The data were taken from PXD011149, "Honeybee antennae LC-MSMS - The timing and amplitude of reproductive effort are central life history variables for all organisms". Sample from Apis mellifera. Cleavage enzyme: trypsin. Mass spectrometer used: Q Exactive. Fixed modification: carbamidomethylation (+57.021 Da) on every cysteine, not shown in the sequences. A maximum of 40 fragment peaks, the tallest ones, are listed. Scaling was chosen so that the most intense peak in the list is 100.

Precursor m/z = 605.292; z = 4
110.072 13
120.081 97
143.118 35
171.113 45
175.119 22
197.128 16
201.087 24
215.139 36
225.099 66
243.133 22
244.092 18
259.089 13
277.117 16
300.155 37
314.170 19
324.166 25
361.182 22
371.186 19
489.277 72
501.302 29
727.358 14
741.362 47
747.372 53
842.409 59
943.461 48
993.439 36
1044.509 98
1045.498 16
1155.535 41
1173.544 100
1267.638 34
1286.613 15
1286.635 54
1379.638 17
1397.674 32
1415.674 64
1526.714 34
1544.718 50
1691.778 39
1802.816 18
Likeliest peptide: VAELADQFEELETTTHDKGER
Match confidence: confident
Theoretical neutral mass: 2417.1347 Da; Share of listed intensity explained: 79%; Bond coverage: 14 of 20; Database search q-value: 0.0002; Neutral mass: 2417.139 Da; Order not shown by the fragments: V1-A2, L4-Q7, H16-D17, G19-E20
Marked peaks:
110.072 13 immonium H
120.081 97 immonium F
143.118 35 a2
171.113 45 b2
175.119 22 y1
197.128 16 none
201.087 24 AE internal
215.139 36 EL-CO internal
225.099 66 none
243.133 22 EL internal
244.092 18 DQ internal
259.089 13 none
277.117 16 FE internal
300.155 37 b3
314.170 19 AEL internal
324.166 25 none
361.182 22 y3
371.186 19 y6^2
489.277 72 y4
501.302 29 none
727.358 14 b7
741.362 47 y6
747.372 53 none
842.409 59 y7
943.461 48 y8
993.439 36 none
1044.509 98 y9
1045.498 16 none
1155.535 41 y10-H2O
1173.544 100 y10
1267.638 34 none
1286.613 15 none
1286.635 54 y11
1379.638 17 none
1397.674 32 y12-H2O
1415.674 64 y12
1526.714 34 y13-H2O
1544.718 50 y13
1691.778 39 y14
1802.816 18 y15-NH3